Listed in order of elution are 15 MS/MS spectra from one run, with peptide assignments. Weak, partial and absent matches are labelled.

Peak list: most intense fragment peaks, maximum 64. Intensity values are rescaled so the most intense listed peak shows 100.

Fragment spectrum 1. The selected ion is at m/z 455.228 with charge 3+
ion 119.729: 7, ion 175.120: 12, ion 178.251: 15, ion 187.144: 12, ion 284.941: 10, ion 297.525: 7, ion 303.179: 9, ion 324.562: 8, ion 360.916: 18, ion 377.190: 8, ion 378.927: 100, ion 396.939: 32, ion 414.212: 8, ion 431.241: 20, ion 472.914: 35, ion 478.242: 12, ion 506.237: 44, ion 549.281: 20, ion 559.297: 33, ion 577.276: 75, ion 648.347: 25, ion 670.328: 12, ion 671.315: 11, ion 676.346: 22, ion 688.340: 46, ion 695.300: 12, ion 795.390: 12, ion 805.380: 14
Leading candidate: RGYEAVEQQQR
Estimated confidence: very high, 99%
Peak annotations: 175.120 is y(1) +R, 303.179 is y(2) +Q, 431.241 is y(3) +Q, 559.297 is y(4) +Q, 688.340 is y(5) +E, 377.190 is b(3) +RGY, 506.237 is b(4) +E, 577.276 is b(5) +A, 676.346 is b(6) +V, 805.380 is b(7) +E, 414.212 is y(3)-NH3, 670.328 is y(5)-H2O, 671.315 is y(5)-NH3, 478.242 is a(4), 549.281 is a(5), 648.347 is a(6)

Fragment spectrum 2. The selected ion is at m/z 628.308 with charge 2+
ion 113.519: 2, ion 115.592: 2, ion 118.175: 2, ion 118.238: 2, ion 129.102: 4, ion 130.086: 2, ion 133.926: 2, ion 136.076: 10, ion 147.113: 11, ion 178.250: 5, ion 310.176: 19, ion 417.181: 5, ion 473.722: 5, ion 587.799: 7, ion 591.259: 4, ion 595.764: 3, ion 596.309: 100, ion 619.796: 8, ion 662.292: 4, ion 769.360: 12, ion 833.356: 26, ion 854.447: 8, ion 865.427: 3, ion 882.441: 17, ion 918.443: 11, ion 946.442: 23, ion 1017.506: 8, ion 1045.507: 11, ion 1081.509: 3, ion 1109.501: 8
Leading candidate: RM(+15.99)ESAAGNLYK
Estimated confidence: very high, 99%
Peak annotations: 147.113 is y(1) +K, 310.176 is y(2) +Y, 591.259 is b(5), 662.292 is b(6) +A, 833.356 is b(8) +GN, 417.181 is b(8)++, 946.442 is b(9) +L, 473.722 is b(9)++, 1109.501 is b(10) +Y, 129.102 is y(1)-H2O, 130.086 is y(1)-NH3, 1081.509 is y(10)-H2O, 769.360 is b(8)-CH4SO, 882.441 is b(9)-CH4SO, 1045.507 is b(10)-CH4SO, 918.443 is a(9), 596.309 is parent-CH4SO++, 619.796 is parent-NH3++, 136.076 is immonium Y

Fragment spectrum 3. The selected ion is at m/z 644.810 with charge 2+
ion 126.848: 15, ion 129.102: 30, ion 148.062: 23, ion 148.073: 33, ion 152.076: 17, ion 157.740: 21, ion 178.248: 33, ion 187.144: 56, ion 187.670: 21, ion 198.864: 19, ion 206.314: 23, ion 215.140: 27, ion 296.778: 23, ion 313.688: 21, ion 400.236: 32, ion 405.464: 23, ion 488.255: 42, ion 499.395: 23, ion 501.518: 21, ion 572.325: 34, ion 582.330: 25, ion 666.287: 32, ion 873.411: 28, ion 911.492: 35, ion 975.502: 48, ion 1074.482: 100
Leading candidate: TISNDADTAPQR
Estimated confidence: high, 90%
Peak annotations: 400.236 is y(3) +PQR, 572.325 is y(5) +TA, 873.411 is y(8) +DAD, 1074.482 is y(10) +SN, 215.140 is b(2) +TI, 187.144 is a(2)

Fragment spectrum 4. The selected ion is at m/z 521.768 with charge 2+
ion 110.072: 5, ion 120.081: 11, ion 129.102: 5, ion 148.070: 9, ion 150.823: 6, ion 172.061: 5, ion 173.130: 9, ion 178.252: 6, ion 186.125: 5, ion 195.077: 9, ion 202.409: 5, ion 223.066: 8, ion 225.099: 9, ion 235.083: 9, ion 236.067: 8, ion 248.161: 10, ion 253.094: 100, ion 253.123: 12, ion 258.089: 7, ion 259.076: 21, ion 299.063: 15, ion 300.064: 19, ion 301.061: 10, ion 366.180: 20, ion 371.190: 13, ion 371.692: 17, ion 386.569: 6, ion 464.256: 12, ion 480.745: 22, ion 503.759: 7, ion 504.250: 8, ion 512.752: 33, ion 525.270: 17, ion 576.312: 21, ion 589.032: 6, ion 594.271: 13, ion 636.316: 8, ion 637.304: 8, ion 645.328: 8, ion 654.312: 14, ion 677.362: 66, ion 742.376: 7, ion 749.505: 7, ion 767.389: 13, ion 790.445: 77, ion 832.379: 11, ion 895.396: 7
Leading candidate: DHLTSLNSR
Estimated confidence: very high, 99%
Peak annotations: 576.312 is y(5), 677.362 is y(6) +T, 790.445 is y(7) +L, 464.256 is y(8)++ +H, 253.094 is b(2) +DH, 366.180 is b(3) +L, 235.083 is b(2)-H2O, 225.099 is a(2), 110.072 is immonium H

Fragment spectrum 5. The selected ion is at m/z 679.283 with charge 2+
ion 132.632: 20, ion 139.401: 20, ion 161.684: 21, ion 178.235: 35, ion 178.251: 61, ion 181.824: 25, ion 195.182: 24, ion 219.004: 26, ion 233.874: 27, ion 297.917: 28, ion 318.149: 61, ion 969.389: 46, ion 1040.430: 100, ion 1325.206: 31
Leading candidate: M(+15.99)GIANYNNEC(+57.02)R
Estimated confidence: low, 60%
Could also be: other, low, 40%
Peak annotations: 969.389 is y(7), 1040.430 is y(8) +A, 318.149 is b(3) +M(+15.99)GI

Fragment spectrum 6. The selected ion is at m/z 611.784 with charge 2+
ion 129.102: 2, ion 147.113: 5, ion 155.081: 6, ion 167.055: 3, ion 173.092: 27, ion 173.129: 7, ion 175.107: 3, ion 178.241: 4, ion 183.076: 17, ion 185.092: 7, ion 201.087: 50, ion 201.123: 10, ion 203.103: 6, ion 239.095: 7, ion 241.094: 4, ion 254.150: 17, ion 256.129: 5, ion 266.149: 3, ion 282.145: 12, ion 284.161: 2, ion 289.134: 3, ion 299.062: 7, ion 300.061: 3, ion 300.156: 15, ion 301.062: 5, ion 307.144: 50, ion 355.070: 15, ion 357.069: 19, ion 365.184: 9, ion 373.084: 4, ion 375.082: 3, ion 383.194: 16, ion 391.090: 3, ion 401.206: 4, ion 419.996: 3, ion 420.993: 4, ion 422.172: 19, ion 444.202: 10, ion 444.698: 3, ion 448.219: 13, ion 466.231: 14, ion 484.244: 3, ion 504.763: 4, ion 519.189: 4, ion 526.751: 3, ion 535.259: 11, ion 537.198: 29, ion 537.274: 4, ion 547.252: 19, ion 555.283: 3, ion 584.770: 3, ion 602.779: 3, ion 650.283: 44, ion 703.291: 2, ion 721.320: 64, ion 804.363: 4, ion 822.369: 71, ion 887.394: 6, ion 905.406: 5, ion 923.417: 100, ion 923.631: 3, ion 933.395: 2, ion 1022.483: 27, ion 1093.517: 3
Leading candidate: EAVTTALDDC(+57.02)K
Estimated confidence: very high, 99%
Peak annotations: 147.113 is y(1) +K, 307.144 is y(2) +C(+57.02), 422.172 is y(3) +D, 537.198 is y(4) +D, 650.283 is y(5) +L, 721.320 is y(6) +A, 822.369 is y(7) +T, 923.417 is y(8) +T, 1022.483 is y(9) +V, 1093.517 is y(10) +A, 201.087 is b(2) +EA, 300.156 is b(3) +V, 401.206 is b(4) +T, 129.102 is y(1)-H2O, 289.134 is y(2)-H2O, 519.189 is y(4)-H2O, 804.363 is y(7)-H2O, 905.406 is y(8)-H2O, 183.076 is b(2)-H2O, 282.145 is b(3)-H2O, 383.194 is b(4)-H2O, 484.244 is b(5)-H2O, 555.283 is b(6)-H2O, 173.092 is a(2), 602.779 is parent-H2O++, 173.129 is int(VT-CO), 175.107 is int(TT-CO), 185.092 is int(TT-H2O), 201.123 is int(VT), 203.103 is int(TT), 391.090 is int(DDC(+57.02))

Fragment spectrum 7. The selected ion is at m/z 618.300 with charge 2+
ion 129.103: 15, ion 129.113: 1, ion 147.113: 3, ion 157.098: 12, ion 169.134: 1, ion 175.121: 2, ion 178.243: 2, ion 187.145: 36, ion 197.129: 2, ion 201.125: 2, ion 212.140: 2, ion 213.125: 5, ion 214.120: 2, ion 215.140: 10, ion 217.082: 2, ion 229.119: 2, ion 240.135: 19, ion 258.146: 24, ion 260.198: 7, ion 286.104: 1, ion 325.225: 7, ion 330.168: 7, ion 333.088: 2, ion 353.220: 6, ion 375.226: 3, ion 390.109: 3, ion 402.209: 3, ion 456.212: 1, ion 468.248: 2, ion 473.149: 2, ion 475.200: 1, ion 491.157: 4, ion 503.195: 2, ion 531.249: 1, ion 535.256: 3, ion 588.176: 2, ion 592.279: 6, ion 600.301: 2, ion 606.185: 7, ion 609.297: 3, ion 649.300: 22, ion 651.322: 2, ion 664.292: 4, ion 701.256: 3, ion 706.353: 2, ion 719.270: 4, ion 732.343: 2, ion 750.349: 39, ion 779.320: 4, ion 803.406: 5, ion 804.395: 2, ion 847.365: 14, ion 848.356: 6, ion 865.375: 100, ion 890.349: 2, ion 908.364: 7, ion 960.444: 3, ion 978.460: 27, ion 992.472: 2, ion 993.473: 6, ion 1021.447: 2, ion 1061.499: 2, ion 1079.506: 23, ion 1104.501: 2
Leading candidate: GVTIDTGGC(+57.02)DLK
Estimated confidence: very high, 99%
Peak annotations: 147.113 is y(1) +K, 260.198 is y(2) +L, 375.226 is y(3) +D, 535.256 is y(4) +C(+57.02), 592.279 is y(5) +G, 649.300 is y(6) +G, 750.349 is y(7) +T, 865.375 is y(8) +D, 978.460 is y(9) +I, 1079.506 is y(10) +T, 157.098 is b(2) +GV, 258.146 is b(3) +T, 732.343 is y(7)-H2O, 847.365 is y(8)-H2O, 848.356 is y(8)-NH3, 960.444 is y(9)-H2O, 1061.499 is y(10)-H2O, 531.249 is y(10)-H2O++, 240.135 is b(3)-H2O, 353.220 is b(4)-H2O, 468.248 is b(5)-H2O, 129.103 is a(2), 609.297 is parent-H2O++, 187.145 is int(TI-CO), 197.129 is int(TI-H2O), 201.125 is int(VT), 215.140 is int(TI), 217.082 is int(DT), 229.119 is int(ID), 330.168 is int(TID), 333.088 is int(GC(+57.02)D), 390.109 is int(GGC(+57.02)D)

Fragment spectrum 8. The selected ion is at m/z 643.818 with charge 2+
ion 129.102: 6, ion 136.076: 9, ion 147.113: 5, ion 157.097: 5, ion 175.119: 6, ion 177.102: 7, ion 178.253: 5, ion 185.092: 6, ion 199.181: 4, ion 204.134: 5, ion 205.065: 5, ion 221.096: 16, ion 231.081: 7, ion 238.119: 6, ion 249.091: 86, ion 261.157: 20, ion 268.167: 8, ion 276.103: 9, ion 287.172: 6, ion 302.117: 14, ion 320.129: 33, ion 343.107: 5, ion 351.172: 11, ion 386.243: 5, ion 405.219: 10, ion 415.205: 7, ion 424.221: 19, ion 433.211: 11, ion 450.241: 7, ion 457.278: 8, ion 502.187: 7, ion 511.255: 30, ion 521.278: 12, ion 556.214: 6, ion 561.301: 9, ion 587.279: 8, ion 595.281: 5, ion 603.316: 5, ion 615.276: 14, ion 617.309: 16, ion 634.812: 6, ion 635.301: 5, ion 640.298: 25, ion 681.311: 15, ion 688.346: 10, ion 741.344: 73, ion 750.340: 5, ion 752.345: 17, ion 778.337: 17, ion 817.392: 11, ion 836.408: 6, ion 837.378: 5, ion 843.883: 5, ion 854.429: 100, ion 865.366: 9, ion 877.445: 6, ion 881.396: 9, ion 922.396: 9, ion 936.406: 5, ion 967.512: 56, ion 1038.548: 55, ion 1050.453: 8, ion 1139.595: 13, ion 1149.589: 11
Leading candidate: M(+15.99)TAILTESYGGK
Estimated confidence: very high, 99%
Peak annotations: 147.113 is y(1) +K, 204.134 is y(2) +G, 261.157 is y(3) +G, 424.221 is y(4) +Y, 511.255 is y(5) +S, 640.298 is y(6) +E, 741.344 is y(7) +T, 854.429 is y(8) +L, 967.512 is y(9) +I, 1038.548 is y(10) +A, 1139.595 is y(11) +T, 249.091 is b(2) +M(+15.99)T, 320.129 is b(3) +A, 433.211 is b(4) +I, 129.102 is y(1)-H2O, 561.301 is y(11)-H2O++, 185.092 is b(2)-CH4SO, 231.081 is b(2)-H2O, 302.117 is b(3)-H2O, 415.205 is b(4)-H2O, 221.096 is a(2), 405.219 is a(4), 634.812 is parent-H2O++, 635.301 is parent-NH3++, 136.076 is immonium Y

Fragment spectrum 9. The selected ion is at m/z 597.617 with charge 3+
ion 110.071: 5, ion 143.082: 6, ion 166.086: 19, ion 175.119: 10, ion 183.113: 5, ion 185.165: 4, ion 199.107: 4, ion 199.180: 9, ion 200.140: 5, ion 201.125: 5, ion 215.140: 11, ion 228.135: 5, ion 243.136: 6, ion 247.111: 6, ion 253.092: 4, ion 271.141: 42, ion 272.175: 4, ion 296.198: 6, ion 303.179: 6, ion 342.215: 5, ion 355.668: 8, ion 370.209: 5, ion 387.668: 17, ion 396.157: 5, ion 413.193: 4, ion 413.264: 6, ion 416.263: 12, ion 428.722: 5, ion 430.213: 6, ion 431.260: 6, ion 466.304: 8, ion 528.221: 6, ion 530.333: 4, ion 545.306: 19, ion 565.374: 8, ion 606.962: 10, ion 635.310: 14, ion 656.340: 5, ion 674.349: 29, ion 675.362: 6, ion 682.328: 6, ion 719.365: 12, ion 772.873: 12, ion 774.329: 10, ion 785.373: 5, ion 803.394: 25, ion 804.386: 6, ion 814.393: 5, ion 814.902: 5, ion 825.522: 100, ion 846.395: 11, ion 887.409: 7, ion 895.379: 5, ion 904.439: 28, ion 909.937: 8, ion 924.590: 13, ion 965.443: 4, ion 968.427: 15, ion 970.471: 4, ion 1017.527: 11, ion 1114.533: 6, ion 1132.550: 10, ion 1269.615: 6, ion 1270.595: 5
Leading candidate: VM(+15.99)FQHDLTEEEIQR
Estimated confidence: very high, 99%
Peak annotations: 175.119 is y(1) +R, 303.179 is y(2) +Q, 416.263 is y(3) +I, 545.306 is y(4) +E, 674.349 is y(5) +E, 803.394 is y(6) +E, 904.439 is y(7) +T, 1017.527 is y(8) +L, 1132.550 is y(9) +D, 1269.615 is y(10) +H, 635.310 is y(10)++, 772.873 is y(12)++ +FQ, 846.395 is y(13)++ +M(+15.99), 247.111 is b(2) +VM(+15.99), 774.329 is b(6), 387.668 is b(6)++, 887.409 is b(7) +L, 656.340 is y(5)-H2O, 785.373 is y(6)-H2O, 1114.533 is y(9)-H2O, 814.393 is y(13)-CH4SO++, 183.113 is b(2)-CH4SO, 413.193 is int(FQH), 528.221 is int(FQHD), 110.071 is immonium H

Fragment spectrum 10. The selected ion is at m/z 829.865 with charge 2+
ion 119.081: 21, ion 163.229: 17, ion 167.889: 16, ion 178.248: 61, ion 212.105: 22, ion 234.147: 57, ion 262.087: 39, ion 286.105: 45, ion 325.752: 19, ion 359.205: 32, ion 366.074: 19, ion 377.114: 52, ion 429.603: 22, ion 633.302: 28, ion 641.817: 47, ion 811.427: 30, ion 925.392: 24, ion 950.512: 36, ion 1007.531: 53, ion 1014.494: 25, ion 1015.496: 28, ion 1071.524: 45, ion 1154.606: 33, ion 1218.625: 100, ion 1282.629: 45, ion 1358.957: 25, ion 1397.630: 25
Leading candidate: TC(+57.02)DPNGPLM(+15.99)M(+15.99)YISK
Estimated confidence: high, 90%
Peak annotations: 234.147 is y(2) +SK, 1014.494 is y(8), 1071.524 is y(9) +G, 1282.629 is y(11) +PN, 641.817 is y(11)++, 1397.630 is y(12) +D, 262.087 is b(2) +TC(+57.02), 377.114 is b(3) +D, 950.512 is y(8)-CH4SO, 1007.531 is y(9)-CH4SO, 1218.625 is y(11)-CH4SO, 633.302 is y(11)-NH3++, 1015.496 is y(8) isotope

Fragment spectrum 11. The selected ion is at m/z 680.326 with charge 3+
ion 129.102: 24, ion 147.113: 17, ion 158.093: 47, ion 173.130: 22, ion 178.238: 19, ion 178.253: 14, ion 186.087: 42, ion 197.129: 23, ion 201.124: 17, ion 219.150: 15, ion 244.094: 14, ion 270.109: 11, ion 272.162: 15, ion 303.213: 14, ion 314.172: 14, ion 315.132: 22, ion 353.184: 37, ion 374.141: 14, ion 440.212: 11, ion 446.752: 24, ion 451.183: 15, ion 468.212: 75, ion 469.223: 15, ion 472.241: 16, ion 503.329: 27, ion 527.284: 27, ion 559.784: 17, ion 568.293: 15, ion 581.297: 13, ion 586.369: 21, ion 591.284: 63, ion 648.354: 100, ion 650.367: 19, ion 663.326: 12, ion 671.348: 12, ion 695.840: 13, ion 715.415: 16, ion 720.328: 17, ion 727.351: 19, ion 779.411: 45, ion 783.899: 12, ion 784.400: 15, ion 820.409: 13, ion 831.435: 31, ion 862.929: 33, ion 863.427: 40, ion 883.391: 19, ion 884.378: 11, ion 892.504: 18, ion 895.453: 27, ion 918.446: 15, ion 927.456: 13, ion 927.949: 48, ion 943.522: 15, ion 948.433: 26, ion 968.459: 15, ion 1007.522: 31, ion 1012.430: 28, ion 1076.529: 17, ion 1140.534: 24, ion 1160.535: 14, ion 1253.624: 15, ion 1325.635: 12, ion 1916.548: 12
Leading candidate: NAESAIEALKEYEPEM(+15.99)AK
Estimated confidence: very high, 99%
Peak annotations: 147.113 is y(1) +K, 591.284 is y(5), 720.328 is y(6) +E, 883.391 is y(7) +Y, 1012.430 is y(8) +E, 1140.534 is y(9) +K, 1253.624 is y(10) +L, 727.351 is y(12)++ +EA, 783.899 is y(13)++ +I, 862.929 is y(15)++ +SA, 927.456 is y(16)++ +E, 186.087 is b(2) +NA, 315.132 is b(3) +E, 129.102 is y(1)-H2O, 201.124 is y(2)-NH3, 527.284 is y(5)-CH4SO, 948.433 is y(8)-CH4SO, 1076.529 is y(9)-CH4SO, 895.453 is y(16)-CH4SO++, 918.446 is y(16)-H2O++, 158.093 is a(2), 272.162 is int(SAI), 314.172 is int(AIE), 374.141 is int(PEM(+15.99)), 784.400 is y(13)++ isotope, 863.427 is y(15)++ isotope

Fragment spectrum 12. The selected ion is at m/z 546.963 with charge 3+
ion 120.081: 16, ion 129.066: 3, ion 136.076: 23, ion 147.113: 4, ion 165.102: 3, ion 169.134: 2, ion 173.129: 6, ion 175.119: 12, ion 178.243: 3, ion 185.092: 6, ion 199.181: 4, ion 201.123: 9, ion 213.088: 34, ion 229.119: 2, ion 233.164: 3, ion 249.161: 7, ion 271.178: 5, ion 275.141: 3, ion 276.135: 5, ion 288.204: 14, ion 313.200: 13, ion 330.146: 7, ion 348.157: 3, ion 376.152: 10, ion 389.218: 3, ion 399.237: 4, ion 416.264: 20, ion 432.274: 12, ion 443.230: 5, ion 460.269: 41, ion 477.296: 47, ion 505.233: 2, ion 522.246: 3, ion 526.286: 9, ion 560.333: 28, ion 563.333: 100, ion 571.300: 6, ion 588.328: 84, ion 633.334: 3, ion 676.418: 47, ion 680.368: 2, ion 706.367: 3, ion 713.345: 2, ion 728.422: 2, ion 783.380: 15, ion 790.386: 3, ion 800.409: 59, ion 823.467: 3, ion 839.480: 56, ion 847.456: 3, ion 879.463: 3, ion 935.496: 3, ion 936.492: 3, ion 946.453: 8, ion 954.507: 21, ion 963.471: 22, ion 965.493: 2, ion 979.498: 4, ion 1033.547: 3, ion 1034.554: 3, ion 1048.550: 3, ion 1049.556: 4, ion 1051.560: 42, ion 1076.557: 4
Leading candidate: RVGFQPDYLFQLR
Estimated confidence: very high, 99%
Peak annotations: 175.119 is y(1) +R, 288.204 is y(2) +L, 416.264 is y(3) +Q, 563.333 is y(4) +F, 676.418 is y(5) +L, 839.480 is y(6) +Y, 954.507 is y(7) +D, 1051.560 is y(8) +P, 526.286 is y(8)++, 313.200 is b(3) +RVG, 460.269 is b(4) +F, 588.328 is b(5) +Q, 800.409 is b(7) +PD, 963.471 is b(8) +Y, 1076.557 is b(9) +L, 271.178 is y(2)-NH3, 399.237 is y(3)-NH3, 936.492 is y(7)-H2O, 1033.547 is y(8)-H2O, 120.081 is b(2)-NH3++, 571.300 is b(5)-NH3, 783.380 is b(7)-NH3, 946.453 is b(8)-NH3, 432.274 is a(4), 560.333 is a(5), 185.092 is int(PD-CO), 213.088 is int(PD), 276.135 is int(FQ), 376.152 is int(PDY), 389.218 is int(LFQ), 136.076 is immonium Y, 1034.554 is y(8)-H2O isotope

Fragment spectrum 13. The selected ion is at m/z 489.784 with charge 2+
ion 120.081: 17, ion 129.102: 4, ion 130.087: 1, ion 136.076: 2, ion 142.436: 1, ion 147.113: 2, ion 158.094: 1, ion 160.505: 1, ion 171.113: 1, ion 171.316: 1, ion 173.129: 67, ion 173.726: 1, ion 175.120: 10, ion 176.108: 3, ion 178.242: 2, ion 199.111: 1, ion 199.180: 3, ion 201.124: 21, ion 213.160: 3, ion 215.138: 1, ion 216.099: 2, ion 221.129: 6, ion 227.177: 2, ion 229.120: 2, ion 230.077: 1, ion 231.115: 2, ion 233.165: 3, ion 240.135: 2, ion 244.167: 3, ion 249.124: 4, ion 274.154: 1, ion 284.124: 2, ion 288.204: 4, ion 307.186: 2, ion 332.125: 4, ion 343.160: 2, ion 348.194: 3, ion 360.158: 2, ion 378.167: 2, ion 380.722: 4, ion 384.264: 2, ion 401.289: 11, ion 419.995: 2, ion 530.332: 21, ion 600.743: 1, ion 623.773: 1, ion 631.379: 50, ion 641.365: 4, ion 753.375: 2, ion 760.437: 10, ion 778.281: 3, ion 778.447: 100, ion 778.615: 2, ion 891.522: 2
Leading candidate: SLFTEILR
Estimated confidence: very high, 99%
Peak annotations: 175.120 is y(1) +R, 288.204 is y(2) +L, 401.289 is y(3) +I, 530.332 is y(4) +E, 631.379 is y(5) +T, 778.447 is y(6) +F, 201.124 is b(2) +SL, 348.194 is b(3) +F, 158.094 is y(1)-NH3, 384.264 is y(3)-NH3, 307.186 is y(5)-H2O++, 760.437 is y(6)-H2O, 380.722 is y(6)-H2O++, 173.129 is a(2), 199.180 is int(IL-CO), 221.129 is int(FT-CO), 227.177 is int(IL), 231.115 is int(FT-H2O), 249.124 is int(FT), 360.158 is int(FTE-H2O), 378.167 is int(FTE), 120.081 is immonium F

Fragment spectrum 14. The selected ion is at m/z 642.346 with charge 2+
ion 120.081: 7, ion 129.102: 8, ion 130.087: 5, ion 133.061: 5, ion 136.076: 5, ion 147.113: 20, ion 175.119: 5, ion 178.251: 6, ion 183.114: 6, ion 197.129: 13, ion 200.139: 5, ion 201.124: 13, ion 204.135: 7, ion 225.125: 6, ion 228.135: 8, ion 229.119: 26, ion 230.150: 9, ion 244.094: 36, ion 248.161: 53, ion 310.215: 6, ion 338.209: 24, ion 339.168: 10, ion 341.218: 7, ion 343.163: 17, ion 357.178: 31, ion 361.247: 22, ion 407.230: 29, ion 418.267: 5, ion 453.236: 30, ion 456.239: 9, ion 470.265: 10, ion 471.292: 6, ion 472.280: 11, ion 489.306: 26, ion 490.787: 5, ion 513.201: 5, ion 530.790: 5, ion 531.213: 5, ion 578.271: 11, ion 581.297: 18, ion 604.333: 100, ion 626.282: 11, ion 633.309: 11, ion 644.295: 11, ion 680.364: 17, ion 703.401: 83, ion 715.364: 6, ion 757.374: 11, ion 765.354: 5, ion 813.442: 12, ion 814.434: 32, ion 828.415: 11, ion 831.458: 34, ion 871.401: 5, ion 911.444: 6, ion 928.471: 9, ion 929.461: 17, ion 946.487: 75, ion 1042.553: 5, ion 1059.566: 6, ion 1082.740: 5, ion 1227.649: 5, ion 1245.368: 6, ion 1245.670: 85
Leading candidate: (-17.03)-QLLDQVDQITK
Estimated confidence: very high, 99%
Peak annotations: 147.113 is y(1) +K, 248.161 is y(2) +T, 361.247 is y(3) +I, 489.306 is y(4) +Q, 604.333 is y(5) +D, 703.401 is y(6) +V, 831.458 is y(7) +Q, 946.487 is y(8) +D, 1059.566 is y(9) +L, 225.125 is b(2) +(-17.03)-QL, 338.209 is b(3) +L, 453.236 is b(4) +D, 581.297 is b(5) +Q, 680.364 is b(6) +V, 129.102 is y(1)-H2O, 130.087 is y(1)-NH3, 230.150 is y(2)-H2O, 471.292 is y(4)-H2O, 472.280 is y(4)-NH3, 813.442 is y(7)-H2O, 814.434 is y(7)-NH3, 407.230 is y(7)-H2O++, 928.471 is y(8)-H2O, 929.461 is y(8)-NH3, 1042.553 is y(9)-NH3, 197.129 is a(2), 310.215 is a(3), 200.139 is int(QV-CO), 201.124 is int(LD-CO), 228.135 is int(QV), 229.119 is int(LD), 244.094 is int(DQ), 343.163 is int(DQV), 357.178 is int(LDQ), 470.265 is int(LLDQ)

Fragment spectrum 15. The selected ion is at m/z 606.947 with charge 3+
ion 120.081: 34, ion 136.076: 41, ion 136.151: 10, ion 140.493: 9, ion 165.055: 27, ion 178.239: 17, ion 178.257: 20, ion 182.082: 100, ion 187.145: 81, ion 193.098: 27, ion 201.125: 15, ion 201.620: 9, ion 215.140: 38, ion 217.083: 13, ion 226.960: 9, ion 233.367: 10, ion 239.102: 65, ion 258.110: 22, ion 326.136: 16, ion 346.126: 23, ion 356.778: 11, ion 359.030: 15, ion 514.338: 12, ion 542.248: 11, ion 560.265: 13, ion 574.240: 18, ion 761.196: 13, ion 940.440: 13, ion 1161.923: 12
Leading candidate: TISEELDSTFQELSGY
Estimated confidence: high, 90%
Peak annotations: 182.082 is y(1) +Y, 239.102 is y(2) +G, 326.136 is y(3) +S, 215.140 is b(2) +TI, 542.248 is b(5)-H2O, 187.145 is a(2), 201.125 is int(IS), 217.083 is int(SE), 258.110 is int(QE), 346.126 is int(SEE), 120.081 is immonium F, 136.076 is immonium Y

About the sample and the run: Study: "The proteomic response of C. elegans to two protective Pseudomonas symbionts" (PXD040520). Taxon: Caenorhabditis elegans. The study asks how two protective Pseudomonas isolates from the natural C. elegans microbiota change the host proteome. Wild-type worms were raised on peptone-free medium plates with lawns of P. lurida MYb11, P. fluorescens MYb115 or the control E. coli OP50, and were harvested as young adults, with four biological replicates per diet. Proteolysis: trypsin. Instrument: Orbitrap Fusion Lumos; fragmentation: HCD.